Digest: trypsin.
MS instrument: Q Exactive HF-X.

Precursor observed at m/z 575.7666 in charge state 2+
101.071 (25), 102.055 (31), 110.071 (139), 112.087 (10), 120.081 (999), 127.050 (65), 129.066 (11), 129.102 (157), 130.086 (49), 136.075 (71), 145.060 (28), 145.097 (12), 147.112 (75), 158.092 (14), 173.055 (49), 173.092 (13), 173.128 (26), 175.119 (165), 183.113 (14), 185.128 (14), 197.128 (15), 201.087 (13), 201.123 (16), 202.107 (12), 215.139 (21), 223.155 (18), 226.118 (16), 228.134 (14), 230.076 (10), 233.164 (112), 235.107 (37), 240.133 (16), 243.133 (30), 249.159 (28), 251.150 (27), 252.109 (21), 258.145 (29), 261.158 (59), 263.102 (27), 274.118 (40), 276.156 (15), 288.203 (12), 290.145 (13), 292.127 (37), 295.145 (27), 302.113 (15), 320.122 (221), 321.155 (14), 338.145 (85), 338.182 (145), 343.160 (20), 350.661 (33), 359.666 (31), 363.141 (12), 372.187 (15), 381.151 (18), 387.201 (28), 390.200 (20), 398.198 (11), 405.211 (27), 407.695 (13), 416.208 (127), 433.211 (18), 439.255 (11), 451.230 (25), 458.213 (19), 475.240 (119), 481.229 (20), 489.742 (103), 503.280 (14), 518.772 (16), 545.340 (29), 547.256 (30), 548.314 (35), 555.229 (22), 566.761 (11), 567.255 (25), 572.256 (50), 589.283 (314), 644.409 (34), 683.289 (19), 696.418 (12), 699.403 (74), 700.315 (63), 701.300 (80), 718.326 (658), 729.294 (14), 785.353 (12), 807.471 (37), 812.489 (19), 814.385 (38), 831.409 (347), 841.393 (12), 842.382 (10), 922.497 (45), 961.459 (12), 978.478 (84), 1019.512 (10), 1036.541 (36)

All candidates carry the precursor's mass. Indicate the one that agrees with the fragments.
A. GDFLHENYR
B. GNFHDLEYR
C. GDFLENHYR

Answer: C (GDFLENHYR). Compare the matched b and y ions: 12 for A, 3 for B and 15 for C.

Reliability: almost certain
Annotated peaks: 102.055 = immonium E, 110.071 = immonium H, 112.087 = immonium R-NH3, 120.081 = immonium F, 136.075 = immonium Y, 145.060 = a(2), 158.092 = y(1)-NH3, 173.055 = b(2), 175.119 = y(1), 215.139 = internal LE-CO, 233.164 = internal FL-CO, 235.107 = internal DF-CO, 243.133 = internal LE, 252.109 = internal NH, 261.158 = internal FL, 263.102 = internal DF, 292.127 = a(3), 295.145 = y(4)++, 302.113 = b(3)-H2O, 320.122 = b(3), 321.155 = y(2)-NH3, 338.182 = y(2), 350.661 = y(5)-H2O++, 359.666 = y(5)++, 363.141 = internal ENH-H2O, 381.151 = internal ENH, 390.200 = internal FLE, 405.211 = a(4), 407.695 = y(6)-NH3++, 416.208 = y(6)++, 433.211 = b(4), 458.213 = y(3)-NH3, 475.240 = y(3), 481.229 = y(7)-NH3++, 489.742 = y(7)++, 547.256 = y(8)++, 566.761 = p-H2O++, 567.255 = p-NH3++, 572.256 = y(4)-NH3, 589.283 = y(4), 700.315 = y(5)-H2O, 701.300 = y(5)-NH3, 718.326 = y(5), 814.385 = y(6)-NH3, 831.409 = y(6), 961.459 = y(7)-NH3, 978.478 = y(7)